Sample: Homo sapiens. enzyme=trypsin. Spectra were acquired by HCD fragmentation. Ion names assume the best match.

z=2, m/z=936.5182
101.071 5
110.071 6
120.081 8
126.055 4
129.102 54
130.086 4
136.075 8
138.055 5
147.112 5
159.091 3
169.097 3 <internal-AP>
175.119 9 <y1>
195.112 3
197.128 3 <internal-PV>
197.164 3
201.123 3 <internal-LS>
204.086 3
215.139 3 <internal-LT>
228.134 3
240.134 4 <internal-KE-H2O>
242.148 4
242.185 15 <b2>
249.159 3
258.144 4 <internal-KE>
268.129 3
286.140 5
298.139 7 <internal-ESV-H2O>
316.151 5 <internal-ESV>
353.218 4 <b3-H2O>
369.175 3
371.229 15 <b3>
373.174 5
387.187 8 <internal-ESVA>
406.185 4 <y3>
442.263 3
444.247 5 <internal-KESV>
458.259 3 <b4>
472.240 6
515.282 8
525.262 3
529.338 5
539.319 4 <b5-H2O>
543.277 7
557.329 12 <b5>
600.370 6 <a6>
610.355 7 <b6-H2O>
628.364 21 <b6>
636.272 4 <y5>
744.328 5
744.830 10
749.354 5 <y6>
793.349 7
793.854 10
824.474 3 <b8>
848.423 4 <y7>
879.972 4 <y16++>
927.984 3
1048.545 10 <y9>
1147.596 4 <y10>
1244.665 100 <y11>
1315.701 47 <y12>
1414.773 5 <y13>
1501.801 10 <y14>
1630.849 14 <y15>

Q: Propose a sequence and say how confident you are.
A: LKESVAPVLSVLTEC[Carbamidomethyl]AR - very strong

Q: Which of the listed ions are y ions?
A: y1, y3, y5, y6, y7, y9, y10, y11, y12, y13, y14, y15 and y16.

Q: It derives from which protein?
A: Chaperone Ric-8A (RIC8A, Q9NPQ8), residues 327 to 343.

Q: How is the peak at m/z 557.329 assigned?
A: m/z 557.329 represents b5, namely the first 5 residues (LKESV), charge 1+.